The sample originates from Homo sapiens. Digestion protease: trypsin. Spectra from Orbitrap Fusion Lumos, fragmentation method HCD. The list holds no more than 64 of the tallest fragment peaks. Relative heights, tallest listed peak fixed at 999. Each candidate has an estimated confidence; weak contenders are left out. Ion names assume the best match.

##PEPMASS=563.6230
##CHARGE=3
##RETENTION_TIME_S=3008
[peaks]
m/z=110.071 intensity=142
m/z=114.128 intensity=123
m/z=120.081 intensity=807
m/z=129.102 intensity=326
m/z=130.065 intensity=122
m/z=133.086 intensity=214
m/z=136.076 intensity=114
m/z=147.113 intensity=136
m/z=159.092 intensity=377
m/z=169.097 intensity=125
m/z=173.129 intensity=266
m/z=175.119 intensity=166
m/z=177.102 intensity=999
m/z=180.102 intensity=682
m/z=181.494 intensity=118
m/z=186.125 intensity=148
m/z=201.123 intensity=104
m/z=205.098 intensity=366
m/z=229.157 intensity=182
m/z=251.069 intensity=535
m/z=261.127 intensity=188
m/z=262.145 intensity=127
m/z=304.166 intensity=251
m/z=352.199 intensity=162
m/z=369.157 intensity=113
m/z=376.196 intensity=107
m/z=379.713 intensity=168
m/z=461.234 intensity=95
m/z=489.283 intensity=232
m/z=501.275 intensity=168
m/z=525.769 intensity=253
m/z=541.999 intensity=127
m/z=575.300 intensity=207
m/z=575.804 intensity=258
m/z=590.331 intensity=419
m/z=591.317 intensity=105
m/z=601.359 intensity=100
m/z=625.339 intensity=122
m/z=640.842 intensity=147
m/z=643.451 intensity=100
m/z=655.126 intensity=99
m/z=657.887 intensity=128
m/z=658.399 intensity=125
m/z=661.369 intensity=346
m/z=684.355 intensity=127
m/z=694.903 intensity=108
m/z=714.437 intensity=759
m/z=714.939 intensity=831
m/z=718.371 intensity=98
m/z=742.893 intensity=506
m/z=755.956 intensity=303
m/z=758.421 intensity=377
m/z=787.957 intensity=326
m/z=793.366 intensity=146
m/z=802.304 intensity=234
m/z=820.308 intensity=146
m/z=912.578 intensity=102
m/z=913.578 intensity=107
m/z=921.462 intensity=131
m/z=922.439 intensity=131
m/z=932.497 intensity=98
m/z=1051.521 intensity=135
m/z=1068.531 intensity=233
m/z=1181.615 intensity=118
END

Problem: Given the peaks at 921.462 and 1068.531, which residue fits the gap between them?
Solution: A difference of 147.069 is observed; it matches phenylalanine (F), residue mass 147.068.

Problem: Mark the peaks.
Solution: [(147.11, "y1"), (262.15, "y2"), (793.37, "y7"), (921.46, "y8"), (461.23, "y8(2+)"), (1068.53, "y9"), (1181.62, "y10"), (591.32, "y10(2+)"), (640.84, "y11(2+)"), (742.89, "y13(2+)"), (205.10, "b2"), (129.10, "y1-H2O"), (525.77, "y9-H2O(2+)"), (177.10, "a2"), (304.17, "internal GFV"), (120.08, "immonium F")]

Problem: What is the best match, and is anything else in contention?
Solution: GFGFVLFKESESVDK - 99%

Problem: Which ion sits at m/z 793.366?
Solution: You are looking at y7 at m/z 793.366, which corresponds to the last 7 residues (ESESVDK), charge 1+.

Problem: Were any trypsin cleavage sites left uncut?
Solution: Cleavage was missed after K8, for a total of 1.

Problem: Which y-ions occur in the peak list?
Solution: y1, y2, y7, y8, y9, y10, y11 and y13.

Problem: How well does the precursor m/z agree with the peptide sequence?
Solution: Error +0.8 ppm vs. calculated m/z 563.6225.